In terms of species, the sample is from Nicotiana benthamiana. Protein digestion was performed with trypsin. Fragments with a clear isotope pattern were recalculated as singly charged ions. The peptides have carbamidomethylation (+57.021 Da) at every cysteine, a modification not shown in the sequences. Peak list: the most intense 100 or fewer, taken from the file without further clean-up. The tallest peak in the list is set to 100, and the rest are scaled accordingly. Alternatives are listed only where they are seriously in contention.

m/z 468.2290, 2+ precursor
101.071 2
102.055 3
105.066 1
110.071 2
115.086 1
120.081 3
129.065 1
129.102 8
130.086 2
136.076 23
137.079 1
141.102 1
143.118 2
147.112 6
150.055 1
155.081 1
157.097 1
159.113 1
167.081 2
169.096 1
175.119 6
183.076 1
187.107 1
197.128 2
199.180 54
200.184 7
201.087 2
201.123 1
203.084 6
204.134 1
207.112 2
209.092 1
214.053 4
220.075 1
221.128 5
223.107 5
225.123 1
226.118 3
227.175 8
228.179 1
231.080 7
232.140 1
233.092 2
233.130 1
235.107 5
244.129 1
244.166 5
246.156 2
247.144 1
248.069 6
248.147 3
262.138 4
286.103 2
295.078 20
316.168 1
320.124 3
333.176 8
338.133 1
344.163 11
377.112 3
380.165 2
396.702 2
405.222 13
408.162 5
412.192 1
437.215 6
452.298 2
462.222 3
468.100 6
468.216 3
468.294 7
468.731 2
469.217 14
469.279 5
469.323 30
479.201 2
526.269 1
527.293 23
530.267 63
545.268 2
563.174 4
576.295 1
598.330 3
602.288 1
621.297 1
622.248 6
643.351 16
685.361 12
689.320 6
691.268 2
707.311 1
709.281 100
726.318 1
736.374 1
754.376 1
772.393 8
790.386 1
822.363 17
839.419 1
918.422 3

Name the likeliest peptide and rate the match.
LISCEADK, firm

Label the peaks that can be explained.
147.112 = y1, 262.138 = y2, 333.176 = y3, 462.222 = y4, 622.248 = y5, 709.281 = y6, 822.363 = y7, 227.175 = b2, 129.102 = y1-H2O, 130.086 = y1-NH3, 244.129 = y2-H2O, 691.268 = y6-H2O, 199.180 = a2, 377.112 = int SCE, 102.055 = E immonium, 200.184 = a2 iso1, 228.179 = b2 iso1